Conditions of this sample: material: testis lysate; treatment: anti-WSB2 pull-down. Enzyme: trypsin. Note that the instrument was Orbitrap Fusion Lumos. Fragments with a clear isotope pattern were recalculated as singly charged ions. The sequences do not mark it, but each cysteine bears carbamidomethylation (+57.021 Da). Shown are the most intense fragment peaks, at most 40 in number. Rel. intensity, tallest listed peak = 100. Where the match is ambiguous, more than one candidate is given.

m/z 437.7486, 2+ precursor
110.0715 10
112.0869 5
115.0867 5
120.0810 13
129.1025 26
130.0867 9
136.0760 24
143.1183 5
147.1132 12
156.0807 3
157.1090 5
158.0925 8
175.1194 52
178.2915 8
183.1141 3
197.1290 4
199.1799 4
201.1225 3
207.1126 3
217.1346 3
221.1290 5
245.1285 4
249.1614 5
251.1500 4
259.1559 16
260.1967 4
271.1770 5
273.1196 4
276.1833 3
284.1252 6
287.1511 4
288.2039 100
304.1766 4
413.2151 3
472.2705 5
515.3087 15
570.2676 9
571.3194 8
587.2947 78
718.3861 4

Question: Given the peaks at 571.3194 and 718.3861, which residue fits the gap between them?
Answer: The residue matching the gap of 147.0667 is phenylalanine (F), residue mass 147.0684.

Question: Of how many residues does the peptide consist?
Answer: It has 7 residues.

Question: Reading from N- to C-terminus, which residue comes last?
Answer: Residue: arginine (R).

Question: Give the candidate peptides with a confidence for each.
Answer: RFPADLR
Chance of being right: 99%

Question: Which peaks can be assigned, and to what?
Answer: 112.0869: Imm-R-NH3, 120.0810: Imm-F, 157.1090: y1-H2O, 158.0925: y1-NH3, 175.1194: y1, 217.1346: internal-FP-CO, 245.1285: internal-FP, 271.1770: y2-NH3, 276.1833: a2, 284.1252: internal-PAD, 287.1511: b2-NH3, 288.2039: y2, 304.1766: b2, 472.2705: b4, 570.2676: b5-NH3, 571.3194: y5, 587.2947: b5, 718.3861: y6

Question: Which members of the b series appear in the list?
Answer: b2, b4 and b5.

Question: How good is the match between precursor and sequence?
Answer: The calculated m/z comes out at 437.7483, for an error of +0.6 ppm.

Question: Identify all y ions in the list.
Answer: y1, y2, y5 and y6.